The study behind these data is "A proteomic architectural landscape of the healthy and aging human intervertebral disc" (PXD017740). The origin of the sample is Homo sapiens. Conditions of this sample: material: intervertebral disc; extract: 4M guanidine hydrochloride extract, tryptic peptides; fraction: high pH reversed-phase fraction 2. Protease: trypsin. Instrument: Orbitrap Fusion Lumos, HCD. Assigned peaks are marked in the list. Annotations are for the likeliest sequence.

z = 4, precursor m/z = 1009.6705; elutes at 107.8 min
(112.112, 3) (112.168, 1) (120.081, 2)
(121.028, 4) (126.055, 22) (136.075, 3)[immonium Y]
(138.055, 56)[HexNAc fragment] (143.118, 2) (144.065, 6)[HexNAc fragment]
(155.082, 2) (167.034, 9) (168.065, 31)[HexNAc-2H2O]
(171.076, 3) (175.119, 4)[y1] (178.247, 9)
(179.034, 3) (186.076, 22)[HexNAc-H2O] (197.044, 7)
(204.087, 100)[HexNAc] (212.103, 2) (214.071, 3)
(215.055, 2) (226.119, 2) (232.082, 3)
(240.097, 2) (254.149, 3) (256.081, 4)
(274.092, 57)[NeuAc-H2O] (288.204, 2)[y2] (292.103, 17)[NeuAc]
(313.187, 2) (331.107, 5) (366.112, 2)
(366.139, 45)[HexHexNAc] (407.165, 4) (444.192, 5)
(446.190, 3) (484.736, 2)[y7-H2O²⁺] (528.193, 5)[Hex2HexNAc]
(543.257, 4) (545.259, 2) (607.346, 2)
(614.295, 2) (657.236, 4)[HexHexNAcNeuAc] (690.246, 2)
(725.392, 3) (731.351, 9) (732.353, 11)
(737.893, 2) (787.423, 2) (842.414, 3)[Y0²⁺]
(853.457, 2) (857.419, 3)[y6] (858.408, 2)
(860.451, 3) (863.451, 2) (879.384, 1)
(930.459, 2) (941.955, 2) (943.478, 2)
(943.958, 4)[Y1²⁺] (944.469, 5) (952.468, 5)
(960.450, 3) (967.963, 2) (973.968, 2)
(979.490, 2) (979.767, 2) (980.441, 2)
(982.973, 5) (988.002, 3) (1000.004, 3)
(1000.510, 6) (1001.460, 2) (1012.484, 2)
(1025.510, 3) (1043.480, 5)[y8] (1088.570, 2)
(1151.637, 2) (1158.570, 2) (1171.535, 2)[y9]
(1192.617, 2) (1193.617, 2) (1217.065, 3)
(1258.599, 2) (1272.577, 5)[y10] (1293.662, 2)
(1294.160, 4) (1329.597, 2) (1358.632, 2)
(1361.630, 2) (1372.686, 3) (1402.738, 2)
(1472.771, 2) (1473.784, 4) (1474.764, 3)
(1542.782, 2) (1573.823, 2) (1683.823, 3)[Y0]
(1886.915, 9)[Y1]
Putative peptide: LANLTQGEDQYYLR, glycosylated (about 2352 Da of glycan, composition uncertain)
Confidence: probable, 90%
Close rivals: none